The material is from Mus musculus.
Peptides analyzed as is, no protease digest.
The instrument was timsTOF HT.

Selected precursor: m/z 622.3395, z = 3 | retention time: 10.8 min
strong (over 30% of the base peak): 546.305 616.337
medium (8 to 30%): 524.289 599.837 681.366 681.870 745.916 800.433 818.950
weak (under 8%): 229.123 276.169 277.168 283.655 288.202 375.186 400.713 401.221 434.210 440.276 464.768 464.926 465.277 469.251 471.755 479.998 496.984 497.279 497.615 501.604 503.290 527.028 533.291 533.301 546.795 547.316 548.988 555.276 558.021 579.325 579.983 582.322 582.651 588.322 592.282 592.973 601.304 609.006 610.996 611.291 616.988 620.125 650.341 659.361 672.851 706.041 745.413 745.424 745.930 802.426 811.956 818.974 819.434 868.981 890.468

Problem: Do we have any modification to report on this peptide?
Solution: Negative.

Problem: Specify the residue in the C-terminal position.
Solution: Arginine, symbol R.

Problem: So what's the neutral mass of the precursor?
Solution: The neutral mass is 1863.997 Da, from (m/z − 1.00728) × 3.

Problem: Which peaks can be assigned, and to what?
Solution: 616.337 (prec-18^3), 546.305 (y(13)^3), 818.950 (y(13)^2), 681.870 (b(11)^2), 681.366 (y(11)^2), 599.837 (y(10)^2), 800.433 (y(7)), 524.289 (b(8)-18^2), 745.916 (y(12)^2 iso1), 745.413 (y(12)^2), 533.291 (b(8)^2), 503.290 (y(4)), 579.325 (y(14)^3), 672.851 (b(11)-18^2), 229.123 (b(2)), 400.713 (y(7)^2), 276.169 (internal FK), 464.768 (y(8)^2), 497.279 (y(12)^3), 288.202 (y(2)), 469.251 (b(7)^2)

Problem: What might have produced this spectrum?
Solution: EVFKYNRKPAETNLR
Conf.: 0.99
Not ruled out: nothing close